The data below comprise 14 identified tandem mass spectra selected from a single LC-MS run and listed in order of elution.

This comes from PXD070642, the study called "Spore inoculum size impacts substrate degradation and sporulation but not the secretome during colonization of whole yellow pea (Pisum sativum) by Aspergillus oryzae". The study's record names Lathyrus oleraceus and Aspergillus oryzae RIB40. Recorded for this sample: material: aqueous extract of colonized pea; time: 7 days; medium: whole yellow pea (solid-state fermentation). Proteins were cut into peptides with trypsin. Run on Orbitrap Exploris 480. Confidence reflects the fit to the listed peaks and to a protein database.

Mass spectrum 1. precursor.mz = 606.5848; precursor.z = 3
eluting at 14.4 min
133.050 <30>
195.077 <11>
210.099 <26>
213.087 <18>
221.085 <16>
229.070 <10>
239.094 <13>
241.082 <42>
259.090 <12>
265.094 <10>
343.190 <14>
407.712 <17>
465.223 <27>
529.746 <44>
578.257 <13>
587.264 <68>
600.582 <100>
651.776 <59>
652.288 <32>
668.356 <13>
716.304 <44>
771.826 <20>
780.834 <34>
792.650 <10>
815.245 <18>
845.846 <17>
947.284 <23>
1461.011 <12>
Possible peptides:
- QEEEEDEDEERQPR	0.99
Calculated mass: 1816.7347 Da | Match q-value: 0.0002
Ion assignments: y5(2+) = 343.19, y6(2+) = 407.71, y7(2+) = 465.22, y8(2+) = 529.75, y9(2+) = 587.26, y10(2+) = 651.78, y11(2+) = 716.30, y12(2+) = 780.83, y5-NH3 = 668.36, y9-H2O(2+) = 578.26, y12-H2O(2+) = 771.83, b2-NH3 = 241.08, precursor-H2O(3+) = 600.58

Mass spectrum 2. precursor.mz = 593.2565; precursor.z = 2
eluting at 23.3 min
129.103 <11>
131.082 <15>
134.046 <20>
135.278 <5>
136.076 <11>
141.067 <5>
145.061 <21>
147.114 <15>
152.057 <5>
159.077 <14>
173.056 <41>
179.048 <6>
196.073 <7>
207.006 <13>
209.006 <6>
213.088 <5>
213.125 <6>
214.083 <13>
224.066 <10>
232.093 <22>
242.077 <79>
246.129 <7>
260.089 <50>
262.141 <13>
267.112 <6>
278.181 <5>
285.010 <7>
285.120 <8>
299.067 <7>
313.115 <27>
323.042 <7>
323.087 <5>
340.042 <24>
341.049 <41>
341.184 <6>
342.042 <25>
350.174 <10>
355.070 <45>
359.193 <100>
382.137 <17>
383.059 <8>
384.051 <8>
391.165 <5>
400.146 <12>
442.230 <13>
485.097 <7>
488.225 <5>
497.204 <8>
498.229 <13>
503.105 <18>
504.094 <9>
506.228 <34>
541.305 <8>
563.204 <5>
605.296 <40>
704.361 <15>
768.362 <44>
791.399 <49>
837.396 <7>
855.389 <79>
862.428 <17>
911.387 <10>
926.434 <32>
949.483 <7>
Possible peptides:
- DGSASYVM(ox)PDK	0.99
Calculated mass: 1184.5020 Da | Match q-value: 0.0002 | Protein's organism: Aspergillus oryzae
Ion assignments: y1 = 147.11, y2 = 262.14, y3 = 359.19, y4 = 506.23, y5 = 605.30, y6 = 768.36, y7 = 855.39, y8 = 926.43, b2 = 173.06, b3 = 260.09, y1-H2O = 129.10, y3-H2O = 341.18, y4-CH4SO = 442.23, y4-H2O = 488.23, y6-CH4SO = 704.36, y7-CH4SO = 791.40, y7-H2O = 837.40, y8-CH4SO = 862.43, y9-H2O(2+) = 498.23, b3-H2O = 242.08, b4-H2O = 313.12, b5-H2O = 400.15, b6-H2O = 563.20, a2 = 145.06, a3 = 232.09, internal-SA-CO = 131.08, internal-SA-H2O = 141.07, internal-SA = 159.08, internal-PD = 213.09, internal-SYV = 350.17, immonium Y = 136.08

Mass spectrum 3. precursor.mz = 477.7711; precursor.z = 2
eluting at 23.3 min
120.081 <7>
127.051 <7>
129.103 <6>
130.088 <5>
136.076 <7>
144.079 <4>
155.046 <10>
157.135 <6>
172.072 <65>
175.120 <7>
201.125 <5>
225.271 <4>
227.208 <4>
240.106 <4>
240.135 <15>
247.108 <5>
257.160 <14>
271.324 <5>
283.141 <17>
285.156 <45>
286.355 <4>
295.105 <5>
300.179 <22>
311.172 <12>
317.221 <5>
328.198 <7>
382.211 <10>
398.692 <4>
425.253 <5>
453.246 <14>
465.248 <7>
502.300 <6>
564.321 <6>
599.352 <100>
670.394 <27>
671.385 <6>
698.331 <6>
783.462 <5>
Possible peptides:
- GNLAPGGAVAK	0.99
Calculated mass: 953.5294 Da | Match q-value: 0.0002 | Protein's organism: Aspergillus oryzae
Ion assignments: y3 = 317.22, y6 = 502.30, y7 = 599.35, y7(2+) = 300.18, y8 = 670.39, y9 = 783.46, b2 = 172.07, b3 = 285.16, b5 = 453.25, y1-H2O = 129.10, y1-NH3 = 130.09, y2-NH3 = 201.13, b2-NH3 = 155.05, a2 = 144.08, a3 = 257.16, a5 = 425.25, internal-APGG = 283.14, internal-PGGAV = 382.21

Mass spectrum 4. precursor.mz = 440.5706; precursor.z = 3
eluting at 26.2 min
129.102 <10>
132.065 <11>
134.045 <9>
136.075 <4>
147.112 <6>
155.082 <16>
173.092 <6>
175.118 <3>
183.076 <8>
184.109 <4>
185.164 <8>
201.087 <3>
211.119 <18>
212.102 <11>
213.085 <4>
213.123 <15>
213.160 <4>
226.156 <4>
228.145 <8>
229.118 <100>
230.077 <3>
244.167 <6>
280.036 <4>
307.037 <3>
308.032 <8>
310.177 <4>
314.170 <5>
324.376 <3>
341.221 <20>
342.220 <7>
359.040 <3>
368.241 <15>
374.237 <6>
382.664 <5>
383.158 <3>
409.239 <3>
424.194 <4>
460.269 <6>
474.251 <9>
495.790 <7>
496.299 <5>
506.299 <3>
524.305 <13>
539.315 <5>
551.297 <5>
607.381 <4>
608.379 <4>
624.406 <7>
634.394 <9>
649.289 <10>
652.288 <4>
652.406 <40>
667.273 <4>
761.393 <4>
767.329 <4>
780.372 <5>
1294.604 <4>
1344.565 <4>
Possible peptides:
- EAEAATHGIVPPK	0.90
Calculated mass: 1318.6881 Da | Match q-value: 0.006 | Protein's organism: Aspergillus oryzae
Ion assignments: y1 = 147.11, y2 = 244.17, y3 = 341.22, y9(2+) = 460.27, y10(2+) = 495.79, b2 = 201.09, b8 = 767.33, y1-H2O = 129.10, y2-H2O = 226.16, y11-H2O(2+) = 551.30, b2-H2O = 183.08, b4-H2O = 383.16, a2 = 173.09

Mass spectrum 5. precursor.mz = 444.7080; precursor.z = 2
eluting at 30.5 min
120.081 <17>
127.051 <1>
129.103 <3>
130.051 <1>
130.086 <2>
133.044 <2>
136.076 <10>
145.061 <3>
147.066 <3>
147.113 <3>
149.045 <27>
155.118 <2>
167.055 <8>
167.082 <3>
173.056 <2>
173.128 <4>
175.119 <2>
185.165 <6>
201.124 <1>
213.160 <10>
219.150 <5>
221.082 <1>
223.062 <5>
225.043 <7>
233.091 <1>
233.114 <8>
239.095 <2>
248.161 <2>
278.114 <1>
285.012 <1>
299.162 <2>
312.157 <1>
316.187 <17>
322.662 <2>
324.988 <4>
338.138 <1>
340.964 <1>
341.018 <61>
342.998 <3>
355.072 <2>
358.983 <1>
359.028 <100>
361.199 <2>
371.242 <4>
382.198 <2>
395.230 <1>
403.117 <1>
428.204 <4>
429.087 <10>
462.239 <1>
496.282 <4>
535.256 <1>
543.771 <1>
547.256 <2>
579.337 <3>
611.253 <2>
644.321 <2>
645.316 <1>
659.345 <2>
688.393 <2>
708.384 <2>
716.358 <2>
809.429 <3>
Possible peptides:
- DGGYTFTK	0.90
Calculated mass: 887.4025 Da | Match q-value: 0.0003 | Protein's organism: Aspergillus oryzae
Ion assignments: y1 = 147.11, y2 = 248.16, y3 = 395.23, y4 = 496.28, y5 = 659.35, y6 = 716.36, b2 = 173.06, y1-H2O = 129.10, y1-NH3 = 130.09, a2 = 145.06, immonium F = 120.08, immonium Y = 136.08
Further peaks fit a co-eluting peptide: FVYNTEAHPVR [z=3] - y1 = 175.12, y3 = 371.24, y5 = 579.34, y6 = 708.38, y7 = 809.43

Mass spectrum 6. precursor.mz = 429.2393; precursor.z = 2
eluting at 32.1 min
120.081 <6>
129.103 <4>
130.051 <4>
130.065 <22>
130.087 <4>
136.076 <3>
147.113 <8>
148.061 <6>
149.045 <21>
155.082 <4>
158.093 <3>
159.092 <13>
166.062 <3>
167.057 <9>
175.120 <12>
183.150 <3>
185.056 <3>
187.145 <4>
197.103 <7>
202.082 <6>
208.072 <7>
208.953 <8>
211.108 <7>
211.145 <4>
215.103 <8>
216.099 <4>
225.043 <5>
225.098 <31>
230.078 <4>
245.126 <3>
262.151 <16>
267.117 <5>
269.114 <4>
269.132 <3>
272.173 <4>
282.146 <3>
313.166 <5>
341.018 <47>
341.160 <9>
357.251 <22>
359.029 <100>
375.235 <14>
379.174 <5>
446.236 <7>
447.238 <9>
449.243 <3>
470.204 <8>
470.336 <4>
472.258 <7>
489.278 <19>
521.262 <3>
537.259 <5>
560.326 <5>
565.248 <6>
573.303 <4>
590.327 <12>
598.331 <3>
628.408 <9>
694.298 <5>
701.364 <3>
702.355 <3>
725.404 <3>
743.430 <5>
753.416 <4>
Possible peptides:
- NDGTLPLK	0.90
Calculated mass: 856.4654 Da | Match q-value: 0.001 | Protein's organism: Aspergillus oryzae
Ion assignments: y1 = 147.11, y3 = 357.25, y4 = 470.34, y6 = 628.41, y7 = 743.43, b2 = 230.08, y1-H2O = 129.10, y1-NH3 = 130.09, a2 = 202.08

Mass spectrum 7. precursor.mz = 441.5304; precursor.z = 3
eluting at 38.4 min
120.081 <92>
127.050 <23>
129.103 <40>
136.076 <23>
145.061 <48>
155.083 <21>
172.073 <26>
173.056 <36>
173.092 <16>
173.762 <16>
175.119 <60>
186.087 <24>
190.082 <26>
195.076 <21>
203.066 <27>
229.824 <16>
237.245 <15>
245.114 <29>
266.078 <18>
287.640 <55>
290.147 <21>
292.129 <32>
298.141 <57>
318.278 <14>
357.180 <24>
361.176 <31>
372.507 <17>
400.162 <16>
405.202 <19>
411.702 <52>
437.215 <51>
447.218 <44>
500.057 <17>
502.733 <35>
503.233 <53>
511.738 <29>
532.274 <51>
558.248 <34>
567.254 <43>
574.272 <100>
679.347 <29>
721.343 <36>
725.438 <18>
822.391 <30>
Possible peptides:
- DGQEATFHFDR	0.99
Calculated mass: 1321.5687 Da | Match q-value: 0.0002 | Protein's organism: Aspergillus oryzae
Ion assignments: y1 = 175.12, y2 = 290.15, y3 = 437.22, y4 = 574.27, y4(2+) = 287.64, y5 = 721.34, y5(2+) = 361.18, y6 = 822.39, y6(2+) = 411.70, y7(2+) = 447.22, y8(2+) = 511.74, b2 = 173.06, y8-H2O(2+) = 502.73, y9-NH3(2+) = 567.25, a2 = 145.06, internal-AT-H2O = 155.08, internal-AT = 173.09, internal-GQ = 186.09, internal-HFD = 400.16, immonium F = 120.08

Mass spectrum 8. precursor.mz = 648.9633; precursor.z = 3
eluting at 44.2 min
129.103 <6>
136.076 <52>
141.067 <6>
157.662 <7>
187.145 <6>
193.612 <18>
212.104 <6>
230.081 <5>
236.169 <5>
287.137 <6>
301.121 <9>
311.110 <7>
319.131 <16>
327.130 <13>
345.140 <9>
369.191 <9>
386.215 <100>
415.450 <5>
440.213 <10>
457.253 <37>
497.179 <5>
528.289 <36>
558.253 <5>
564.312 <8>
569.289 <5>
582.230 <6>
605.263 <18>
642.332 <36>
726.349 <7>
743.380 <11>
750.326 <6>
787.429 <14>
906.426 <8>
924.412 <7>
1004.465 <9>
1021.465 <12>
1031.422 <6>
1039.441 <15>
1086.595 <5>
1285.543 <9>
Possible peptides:
- ADGTIYM(ox)GVDYTNAAPGGR	0.90
Calculated mass: 1943.8683 Da | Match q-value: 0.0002 | Protein's organism: Aspergillus oryzae
Ion assignments: y4 = 386.22, y4(2+) = 193.61, y5 = 457.25, y6 = 528.29, y7 = 642.33, y8 = 743.38, y10 = 1021.47, b4 = 345.14, b9 = 924.41, b10 = 1039.44, y4-NH3 = 369.19, y8-NH3 = 726.35, b4-H2O = 327.13, b5-H2O = 440.21, b12-H2O = 1285.54, internal-PGG = 212.10, internal-TNA = 287.14, immonium Y = 136.08

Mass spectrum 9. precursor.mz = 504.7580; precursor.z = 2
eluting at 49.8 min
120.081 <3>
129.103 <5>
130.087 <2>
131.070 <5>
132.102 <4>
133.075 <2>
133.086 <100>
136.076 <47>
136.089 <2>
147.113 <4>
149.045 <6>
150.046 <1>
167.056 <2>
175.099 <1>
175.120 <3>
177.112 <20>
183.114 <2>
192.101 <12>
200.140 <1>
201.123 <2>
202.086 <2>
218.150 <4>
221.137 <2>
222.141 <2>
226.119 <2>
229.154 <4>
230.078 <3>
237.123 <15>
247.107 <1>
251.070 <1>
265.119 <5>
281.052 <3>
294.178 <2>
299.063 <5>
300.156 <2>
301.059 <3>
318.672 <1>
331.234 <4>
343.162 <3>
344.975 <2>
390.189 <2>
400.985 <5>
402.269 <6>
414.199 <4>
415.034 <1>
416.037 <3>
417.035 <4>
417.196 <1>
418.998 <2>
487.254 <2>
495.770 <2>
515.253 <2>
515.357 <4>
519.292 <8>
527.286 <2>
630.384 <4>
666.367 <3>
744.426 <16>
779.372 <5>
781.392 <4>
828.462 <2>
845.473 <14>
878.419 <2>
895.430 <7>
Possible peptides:
- INDFPQFK	0.90
Calculated mass: 1007.5076 Da | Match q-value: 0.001 | Protein's organism: Aspergillus oryzae
Ion assignments: y1 = 147.11, y2 = 294.18, y4 = 519.29, y5 = 666.37, y6 = 781.39, y7 = 895.43, b3 = 343.16, y1-H2O = 129.10, y1-NH3 = 130.09, y7-NH3 = 878.42, a2 = 200.14, immonium F = 120.08

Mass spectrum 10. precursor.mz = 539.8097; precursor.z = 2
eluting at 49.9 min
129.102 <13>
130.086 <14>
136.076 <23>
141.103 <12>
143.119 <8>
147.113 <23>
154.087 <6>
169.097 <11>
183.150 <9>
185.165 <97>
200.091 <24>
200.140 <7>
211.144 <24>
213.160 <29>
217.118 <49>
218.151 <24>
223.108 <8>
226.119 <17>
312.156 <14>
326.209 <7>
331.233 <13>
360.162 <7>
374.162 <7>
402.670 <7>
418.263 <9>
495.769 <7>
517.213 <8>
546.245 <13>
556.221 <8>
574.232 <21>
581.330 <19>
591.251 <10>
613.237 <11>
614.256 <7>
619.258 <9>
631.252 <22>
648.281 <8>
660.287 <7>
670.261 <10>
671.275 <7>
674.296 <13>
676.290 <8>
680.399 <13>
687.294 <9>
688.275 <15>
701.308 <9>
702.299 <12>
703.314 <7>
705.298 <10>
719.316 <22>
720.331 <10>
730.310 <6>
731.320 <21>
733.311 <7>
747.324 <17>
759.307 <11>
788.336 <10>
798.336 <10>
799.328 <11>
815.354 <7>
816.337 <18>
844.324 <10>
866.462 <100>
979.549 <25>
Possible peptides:
- VLGEVYSLAK	0.99
Calculated mass: 1077.6070 Da | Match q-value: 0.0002 | Protein's organism: Aspergillus oryzae
Ion assignments: y1 = 147.11, y2 = 218.15, y3 = 331.23, y4 = 418.26, y5 = 581.33, y6 = 680.40, y8 = 866.46, y9 = 979.55, b2 = 213.16, y1-H2O = 129.10, y1-NH3 = 130.09, y2-H2O = 200.14, a2 = 185.17, immonium Y = 136.08

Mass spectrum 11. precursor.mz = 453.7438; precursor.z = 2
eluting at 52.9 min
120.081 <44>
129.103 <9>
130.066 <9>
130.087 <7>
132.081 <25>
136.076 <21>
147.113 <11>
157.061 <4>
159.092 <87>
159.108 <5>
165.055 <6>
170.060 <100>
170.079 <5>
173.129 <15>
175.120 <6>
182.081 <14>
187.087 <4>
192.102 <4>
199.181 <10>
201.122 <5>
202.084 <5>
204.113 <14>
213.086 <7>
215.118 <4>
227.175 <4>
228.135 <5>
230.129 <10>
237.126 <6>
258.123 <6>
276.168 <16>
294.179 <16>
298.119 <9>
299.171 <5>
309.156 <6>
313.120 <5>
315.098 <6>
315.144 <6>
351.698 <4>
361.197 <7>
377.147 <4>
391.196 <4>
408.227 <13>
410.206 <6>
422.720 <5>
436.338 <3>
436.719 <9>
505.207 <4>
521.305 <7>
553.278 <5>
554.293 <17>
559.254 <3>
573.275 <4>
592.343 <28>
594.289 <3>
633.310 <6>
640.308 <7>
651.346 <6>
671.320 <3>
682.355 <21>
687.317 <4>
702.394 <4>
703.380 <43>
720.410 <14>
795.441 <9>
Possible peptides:
- WQALNFK	0.99
Calculated mass: 905.4759 Da | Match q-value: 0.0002 | Protein's organism: Aspergillus oryzae
Ion assignments: y1 = 147.11, y2 = 294.18, y3 = 408.23, y4 = 521.31, y5 = 592.34, y6 = 720.41, b2 = 315.14, y1-H2O = 129.10, y1-NH3 = 130.09, y2-H2O = 276.17, y3-NH3 = 391.20, y6-NH3 = 703.38, b2-NH3 = 298.12, internal-ALN = 299.17, immonium F = 120.08, immonium W = 159.09

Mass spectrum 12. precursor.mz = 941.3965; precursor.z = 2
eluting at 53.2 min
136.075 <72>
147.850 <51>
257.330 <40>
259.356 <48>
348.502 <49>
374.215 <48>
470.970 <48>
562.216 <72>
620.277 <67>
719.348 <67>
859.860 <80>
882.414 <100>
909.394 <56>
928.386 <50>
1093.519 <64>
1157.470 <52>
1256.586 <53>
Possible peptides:
- YPDADYM(ox)QYVMDQAR	0.90
Calculated mass: 1880.7709 Da | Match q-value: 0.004 | Protein's organism: Aspergillus oryzae
Ion assignments: y3 = 374.22, y5 = 620.28, y6 = 719.35, y7 = 882.41, y14(2+) = 859.86, b5 = 562.22, precursor-CH4SO(2+) = 909.39, immonium Y = 136.08

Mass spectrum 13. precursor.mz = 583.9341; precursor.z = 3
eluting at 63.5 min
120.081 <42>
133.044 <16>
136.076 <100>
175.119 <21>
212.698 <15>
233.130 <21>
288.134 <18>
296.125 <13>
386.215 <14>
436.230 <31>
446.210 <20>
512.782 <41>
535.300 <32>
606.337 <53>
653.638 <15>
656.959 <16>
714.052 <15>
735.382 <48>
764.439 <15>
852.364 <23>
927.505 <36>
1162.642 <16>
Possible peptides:
- C(cam)TIAYNEYEAVFNR	0.99
Calculated mass: 1748.7828 Da | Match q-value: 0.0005 | Protein's organism: Aspergillus oryzae
Ion assignments: y1 = 175.12, y3 = 436.23, y4 = 535.30, y5 = 606.34, y6 = 735.38, b4 = 446.21, b7 = 852.36, a1 = 133.04, immonium F = 120.08, immonium Y = 136.08

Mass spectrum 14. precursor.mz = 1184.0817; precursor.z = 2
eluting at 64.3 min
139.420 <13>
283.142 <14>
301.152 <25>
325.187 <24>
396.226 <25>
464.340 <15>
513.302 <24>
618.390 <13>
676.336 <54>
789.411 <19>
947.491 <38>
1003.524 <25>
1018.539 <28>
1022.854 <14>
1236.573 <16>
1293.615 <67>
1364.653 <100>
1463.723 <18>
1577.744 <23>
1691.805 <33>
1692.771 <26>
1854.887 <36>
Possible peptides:
- AAASIVYNNVAGSMAGTLGAAQSDK	0.90
Calculated mass: 2366.1536 Da | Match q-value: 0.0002 | Protein's organism: Aspergillus oryzae
Ion assignments: y7 = 676.34, y8 = 789.41, y10 = 947.49, y13 = 1236.57, y14 = 1293.62, y15 = 1364.65, y16 = 1463.72, y17 = 1577.74, y18 = 1691.81, y19 = 1854.89, b4 = 301.15, b6 = 513.30, b10 = 1003.52, b4-H2O = 283.14, b5-H2O = 396.23